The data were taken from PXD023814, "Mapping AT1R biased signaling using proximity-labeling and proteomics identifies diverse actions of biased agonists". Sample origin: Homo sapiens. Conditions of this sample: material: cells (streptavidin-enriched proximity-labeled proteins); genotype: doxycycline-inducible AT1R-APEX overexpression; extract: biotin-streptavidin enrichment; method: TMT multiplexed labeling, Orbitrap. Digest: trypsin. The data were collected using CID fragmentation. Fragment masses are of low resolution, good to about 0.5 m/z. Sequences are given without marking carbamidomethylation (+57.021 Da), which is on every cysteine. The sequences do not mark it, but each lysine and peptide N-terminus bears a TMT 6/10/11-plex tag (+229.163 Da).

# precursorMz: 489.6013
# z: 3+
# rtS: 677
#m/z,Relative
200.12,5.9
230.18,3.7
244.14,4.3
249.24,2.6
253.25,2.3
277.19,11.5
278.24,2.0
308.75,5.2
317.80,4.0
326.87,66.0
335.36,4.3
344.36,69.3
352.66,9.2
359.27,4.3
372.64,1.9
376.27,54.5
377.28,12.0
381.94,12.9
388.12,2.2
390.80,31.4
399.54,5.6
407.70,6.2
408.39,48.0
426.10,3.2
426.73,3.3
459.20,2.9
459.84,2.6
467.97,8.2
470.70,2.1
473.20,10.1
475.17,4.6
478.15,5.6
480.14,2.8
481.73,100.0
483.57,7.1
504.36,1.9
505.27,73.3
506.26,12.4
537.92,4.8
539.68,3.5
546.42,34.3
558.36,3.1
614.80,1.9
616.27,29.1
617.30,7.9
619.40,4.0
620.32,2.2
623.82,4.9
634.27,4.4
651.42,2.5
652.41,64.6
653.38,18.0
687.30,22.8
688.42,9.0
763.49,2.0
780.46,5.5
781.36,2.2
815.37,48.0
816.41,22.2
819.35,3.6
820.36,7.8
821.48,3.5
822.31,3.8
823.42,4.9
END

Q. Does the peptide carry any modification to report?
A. No reportable modification.

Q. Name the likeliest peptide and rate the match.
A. {"EQEAQFEK": 0.99}

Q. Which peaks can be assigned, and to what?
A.
ion	m/z
y1	376.27
y2	505.27
y3	652.41
y3 2+	326.87
y4	780.46
y4 2+	390.80
b3	616.27
b4	687.30
b4 2+	344.36
b5	815.37
b5 2+	408.39
b6 2+	481.73
b7 2+	546.42
a2	459.20
b6-H2O 2+ or b6-NH3 2+	473.20
y1 isotope	377.28
y2 isotope	506.26
b3 isotope	617.30
y3 isotope	653.38
b4 isotope	688.42
y4 isotope	781.36
b5 isotope	816.41

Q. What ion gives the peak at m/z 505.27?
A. The identity of the m/z 505.27 peak is y2: the last 2 residues (EK), charge 1+.

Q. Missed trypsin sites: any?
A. Missed cleavages: none.

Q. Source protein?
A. Catenin delta-1 (CTNND1, O60716), residues 18 to 25.

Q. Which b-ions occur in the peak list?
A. b3, b4, b5, b6 and b7.